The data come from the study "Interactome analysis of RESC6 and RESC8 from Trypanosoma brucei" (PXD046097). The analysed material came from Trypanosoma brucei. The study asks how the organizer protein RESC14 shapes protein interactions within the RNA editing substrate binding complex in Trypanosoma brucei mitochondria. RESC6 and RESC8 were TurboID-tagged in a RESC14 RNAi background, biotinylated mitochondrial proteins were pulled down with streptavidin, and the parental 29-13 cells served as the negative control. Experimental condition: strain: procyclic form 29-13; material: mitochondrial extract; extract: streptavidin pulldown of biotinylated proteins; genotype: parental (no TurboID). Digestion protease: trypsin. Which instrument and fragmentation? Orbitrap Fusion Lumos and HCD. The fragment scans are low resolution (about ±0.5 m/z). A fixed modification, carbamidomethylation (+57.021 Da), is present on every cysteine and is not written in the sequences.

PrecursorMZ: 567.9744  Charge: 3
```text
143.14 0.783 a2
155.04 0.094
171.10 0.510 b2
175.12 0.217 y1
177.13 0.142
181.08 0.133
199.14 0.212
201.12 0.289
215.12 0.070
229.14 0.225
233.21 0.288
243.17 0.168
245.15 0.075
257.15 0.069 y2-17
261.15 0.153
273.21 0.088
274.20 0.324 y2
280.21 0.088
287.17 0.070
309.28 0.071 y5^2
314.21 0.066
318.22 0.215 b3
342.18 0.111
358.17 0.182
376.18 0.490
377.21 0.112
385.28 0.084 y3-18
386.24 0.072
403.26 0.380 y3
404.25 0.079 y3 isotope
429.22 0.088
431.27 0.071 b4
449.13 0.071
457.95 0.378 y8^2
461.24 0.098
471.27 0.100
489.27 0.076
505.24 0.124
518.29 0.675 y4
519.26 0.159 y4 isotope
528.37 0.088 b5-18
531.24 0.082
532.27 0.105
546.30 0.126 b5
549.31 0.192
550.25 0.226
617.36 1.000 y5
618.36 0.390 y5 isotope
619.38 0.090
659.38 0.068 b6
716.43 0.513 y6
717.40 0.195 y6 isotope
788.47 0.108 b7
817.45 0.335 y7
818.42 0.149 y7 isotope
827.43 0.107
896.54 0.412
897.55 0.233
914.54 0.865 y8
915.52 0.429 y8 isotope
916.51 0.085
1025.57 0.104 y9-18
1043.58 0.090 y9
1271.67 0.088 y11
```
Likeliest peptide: AVFLDLEPTVVDEVR [0.99]
Calculated mass: 1700.8985 Da; Precursor mass error: +1.7 ppm; Cleavages seen: 13 of 14; From protein: Tubulin alpha chain (TB927.1.2340, Q4GYY5); Residues: 65-79; Protein's organism: Trypanosoma brucei; Neutral mass: 1700.901 Da; Order not shown by the fragments: A1-V2